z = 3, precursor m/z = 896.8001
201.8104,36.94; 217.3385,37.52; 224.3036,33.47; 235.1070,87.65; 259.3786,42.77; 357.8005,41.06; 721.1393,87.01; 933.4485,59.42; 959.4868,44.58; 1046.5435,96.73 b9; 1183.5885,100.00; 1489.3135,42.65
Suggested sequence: IRM(+15.99)KELAGMFLSEDENFLLLFR
ID confidence: 0.35
Runners-up: IRMKELAGM(+15.99)FLSEDENFLLLFR - 0.25; other - 0.40
The doubt is over which residue is modified.
Neutral mass: 2687.378 Da

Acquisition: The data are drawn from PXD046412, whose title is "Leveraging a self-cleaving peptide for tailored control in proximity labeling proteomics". The sample material stems from Homo sapiens. Conditions of this sample: material: cells; extract: streptavidin pull-down of biotinylated proteins. Proteolysis was carried out with trypsin. Measured on Q Exactive HF. Note that fragments of known charge are reported as if singly charged.